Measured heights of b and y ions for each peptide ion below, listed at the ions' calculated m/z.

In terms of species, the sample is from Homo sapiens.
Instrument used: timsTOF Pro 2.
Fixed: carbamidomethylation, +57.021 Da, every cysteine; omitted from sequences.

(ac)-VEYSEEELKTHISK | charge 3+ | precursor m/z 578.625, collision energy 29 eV
347.229 Th, 19 <y3>
357.219 Th, 45 <y6(2+)>
478.282 Th, 24 <y8(2+)>
484.288 Th, 10 <y4>
585.336 Th, 55 <y5>
607.325 Th, 100 <y10(2+)>
650.841 Th, 27 <y11(2+)>
713.430 Th, 25 <y6>
732.372 Th, 32 <y12(2+)>
796.894 Th, 10 <y13(2+)>
955.557 Th, 20 <y8>
1300.674 Th, 41 <y11>

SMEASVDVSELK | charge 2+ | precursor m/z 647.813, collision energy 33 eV
348.122 Th, 38 <b3>
476.271 Th, 100 <y4>
690.367 Th, 42 <y6>
789.435 Th, 52 <y7>
876.467 Th, 40 <y8>
1076.547 Th, 17 <y10>

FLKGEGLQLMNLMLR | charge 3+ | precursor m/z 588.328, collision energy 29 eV
288.203 Th, 39 <y2>
316.674 Th, 12 <b6(2+)>
419.243 Th, 78 <y3>
446.276 Th, 10 <b4>
532.328 Th, 100 <y4>
575.319 Th, 11 <b5>
632.340 Th, 70 <b6>
646.370 Th, 72 <y5>
659.354 Th, 21 <y11(2+)>
672.871 Th, 45 <b12(2+)>
745.424 Th, 42 <b7>
751.913 Th, 12 <y13(2+)>
777.411 Th, 33 <y6>
873.483 Th, 23 <b8>
890.495 Th, 33 <y7>
986.567 Th, 10 <b9>
1018.554 Th, 11 <y8>
1231.650 Th, 21 <b11>
1344.734 Th, 11 <b12>

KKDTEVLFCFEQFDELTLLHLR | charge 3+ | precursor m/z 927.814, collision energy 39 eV
257.197 Th, 24 <b2>
288.203 Th, 44 <y2>
372.224 Th, 26 <b3>
425.262 Th, 94 <y3>
433.285 Th, 13 <y7(2+)>
473.272 Th, 37 <b4>
497.806 Th, 24 <y8(2+)>
538.346 Th, 82 <y4>
561.287 Th, 32 <b9(2+)>
602.314 Th, 25 <b5>
628.854 Th, 49 <y10(2+)>
651.430 Th, 60 <y5>
692.883 Th, 11 <y11(2+)>
699.342 Th, 29 <b11(2+)>
701.383 Th, 12 <b6>
752.478 Th, 53 <y6>
757.404 Th, 100 <y12(2+)>
763.371 Th, 24 <b12(2+)>
814.467 Th, 11 <b7>
830.938 Th, 27 <y13(2+)>
836.906 Th, 43 <b13(2+)>
865.562 Th, 24 <y7>
894.419 Th, 40 <b14(2+)>
910.954 Th, 37 <y14(2+)>
961.535 Th, 24 <b8>
984.488 Th, 74 <y15(2+)>
994.604 Th, 24 <y8>
1015.482 Th, 51 <b16(2+)>
1041.030 Th, 25 <y16(2+)>
1066.006 Th, 27 <b17(2+)>
1090.564 Th, 51 <y17(2+)>
1109.631 Th, 26 <y9>
1121.566 Th, 49 <b9>
1122.548 Th, 58 <b18(2+)>
1155.085 Th, 15 <y18(2+)>
1179.090 Th, 44 <b19(2+)>
1205.609 Th, 25 <y19(2+)>
1256.700 Th, 28 <y10>
1263.123 Th, 15 <y20(2+)>
1304.162 Th, 12 <b21(2+)>
1397.677 Th, 25 <b11>
1513.801 Th, 12 <y12>
1660.869 Th, 24 <y13>

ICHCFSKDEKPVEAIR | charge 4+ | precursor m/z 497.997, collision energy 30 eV
288.203 Th, 15 <y2>
342.706 Th, 17 <y6(2+)>
359.240 Th, 43 <y3>
488.283 Th, 33 <y4>
587.351 Th, 8 <y5>
592.835 Th, 33 <y10(2+)>
684.404 Th, 100 <y6>
1184.663 Th, 14 <y10>

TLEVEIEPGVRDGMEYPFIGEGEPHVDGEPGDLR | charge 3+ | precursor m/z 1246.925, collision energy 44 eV
288.203 Th, 100 <y2>
685.377 Th, 42 <b6>
743.368 Th, 21 <y7>
909.933 Th, 46 <b16(2+)>
1191.575 Th, 23 <y11>
1463.177 Th, 60 <y27(2+)>
1498.703 Th, 23 <b27(2+)>

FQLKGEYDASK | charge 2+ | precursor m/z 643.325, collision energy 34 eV
276.134 Th, 92 <b2>
305.182 Th, 64 <y3>
389.218 Th, 29 <b3>
517.313 Th, 60 <b4>
574.335 Th, 14 <b5>
583.272 Th, 29 <y5>
703.377 Th, 61 <b6>
712.315 Th, 13 <y6>
769.336 Th, 57 <y7>
897.431 Th, 100 <y8>
981.468 Th, 40 <b8>
1010.515 Th, 34 <y9>

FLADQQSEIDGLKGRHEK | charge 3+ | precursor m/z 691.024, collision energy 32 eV
261.160 Th, 53 <b2>
332.197 Th, 24 <b3>
413.214 Th, 22 <y3>
462.772 Th, 23 <y8(2+)>
575.282 Th, 18 <b5>
576.828 Th, 30 <y10(2+)>
626.337 Th, 32 <y5>
641.349 Th, 65 <y11(2+)>
684.865 Th, 62 <y12(2+)>
703.341 Th, 11 <b6>
748.894 Th, 35 <y13(2+)>
754.432 Th, 35 <y6>
812.924 Th, 53 <y14(2+)>
870.437 Th, 46 <y15(2+)>
905.956 Th, 100 <y16(2+)>
962.498 Th, 31 <y17(2+)>
1039.564 Th, 22 <y9>
1147.527 Th, 25 <b10>

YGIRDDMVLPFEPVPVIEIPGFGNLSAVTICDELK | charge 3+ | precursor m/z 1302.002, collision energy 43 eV
664.297 Th, 20 <y5>
777.381 Th, 41 <y6>
860.932 Th, 38 <y16(2+)>
878.429 Th, 45 <y7>
917.474 Th, 21 <y17(2+)>
977.497 Th, 62 <y8>
1063.524 Th, 18 <b9>
1092.574 Th, 100 <b19(2+)>
1136.598 Th, 75 <y21(2+)>
1234.659 Th, 18 <y23(2+)>
1243.145 Th, 43 <b22(2+)>
1271.656 Th, 50 <b23(2+)>
1307.645 Th, 80 <b11>
1362.693 Th, 38 <y12>
1385.220 Th, 18 <b25(2+)>
1421.241 Th, 46 <y26(2+)>
1436.688 Th, 18 <b12>
1464.254 Th, 38 <b27(2+)>
1513.788 Th, 59 <b28(2+)>
1632.809 Th, 55 <b14>

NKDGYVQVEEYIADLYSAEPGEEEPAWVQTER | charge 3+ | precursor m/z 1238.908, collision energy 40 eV
405.209 Th, 18 <y3>
578.257 Th, 42 <b5>
632.336 Th, 17 <y5>
764.357 Th, 15 <y13(2+)>
904.452 Th, 65 <b8>
989.445 Th, 100 <y17(2+)>
1029.986 Th, 33 <b18(2+)>
1103.500 Th, 73 <y19(2+)>
1244.591 Th, 45 <y10>
1300.587 Th, 41 <b23(2+)>
1449.154 Th, 47 <b26(2+)>
1591.728 Th, 67 <b28(2+)>

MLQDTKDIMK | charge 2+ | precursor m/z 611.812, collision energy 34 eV
278.153 Th, 65 <y2>
373.190 Th, 74 <b3>
391.237 Th, 100 <y3>
488.217 Th, 36 <b4>
506.264 Th, 33 <y4>
589.265 Th, 60 <b5>
634.359 Th, 21 <y5>
735.407 Th, 65 <y6>
832.387 Th, 36 <b7>
850.434 Th, 14 <y7>
945.471 Th, 61 <b8>
978.492 Th, 38 <y8>
1091.577 Th, 18 <y9>

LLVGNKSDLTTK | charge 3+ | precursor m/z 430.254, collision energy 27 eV
349.208 Th, 100 <y3>
453.748 Th, 18 <y8(2+)>
462.292 Th, 56 <y4>
482.259 Th, 58 <y9(2+)>
531.793 Th, 30 <y10(2+)>
577.319 Th, 36 <y5>
588.335 Th, 43 <y11(2+)>
664.351 Th, 29 <y6>
792.446 Th, 32 <y7>
827.462 Th, 36 <b8>

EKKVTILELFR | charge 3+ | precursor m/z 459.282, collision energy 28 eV
322.187 Th, 72 <y2>
435.271 Th, 54 <y3>
485.308 Th, 64 <b4>
564.314 Th, 100 <y4>
677.398 Th, 58 <y5>